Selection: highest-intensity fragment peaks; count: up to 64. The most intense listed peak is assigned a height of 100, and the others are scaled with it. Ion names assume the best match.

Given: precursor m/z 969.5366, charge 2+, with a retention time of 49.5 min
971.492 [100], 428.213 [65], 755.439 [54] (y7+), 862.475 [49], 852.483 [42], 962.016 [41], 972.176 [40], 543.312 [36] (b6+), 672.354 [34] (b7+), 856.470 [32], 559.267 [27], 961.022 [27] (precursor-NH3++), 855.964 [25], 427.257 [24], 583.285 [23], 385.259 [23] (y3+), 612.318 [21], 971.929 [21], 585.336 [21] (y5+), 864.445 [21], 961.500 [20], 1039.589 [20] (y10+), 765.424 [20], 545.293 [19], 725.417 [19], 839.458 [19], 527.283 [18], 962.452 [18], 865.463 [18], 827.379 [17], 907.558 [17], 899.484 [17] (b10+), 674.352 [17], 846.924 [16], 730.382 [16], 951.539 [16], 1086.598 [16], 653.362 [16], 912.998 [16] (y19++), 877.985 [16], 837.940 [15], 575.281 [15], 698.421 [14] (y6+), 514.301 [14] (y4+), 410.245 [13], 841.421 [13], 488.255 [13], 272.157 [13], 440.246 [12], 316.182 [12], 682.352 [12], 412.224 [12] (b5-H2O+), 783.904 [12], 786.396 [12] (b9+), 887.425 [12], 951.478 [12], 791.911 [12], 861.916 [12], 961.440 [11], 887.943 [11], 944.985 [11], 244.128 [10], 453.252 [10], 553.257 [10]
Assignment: IAGSTLEGGLGNIGLAEPLR (99%)
Mods: none
Molecular formula: C84H144N24O28
Precursor mass error: +0.2 ppm
Explained intensity: 22%
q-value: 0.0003
Observed mass: 1937.059 Da
Residues the ladder does not order: A2-L6, G11-I13, P18-R20

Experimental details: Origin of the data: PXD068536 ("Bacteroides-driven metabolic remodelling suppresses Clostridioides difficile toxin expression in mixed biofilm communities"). Sample source (organism): Phocaeicola dorei CL02T00C15. Sample conditions: strain: CL02T00C15; medium: SAB+ broth. Digestion: trypsin. Recorded on timsTOF Pro.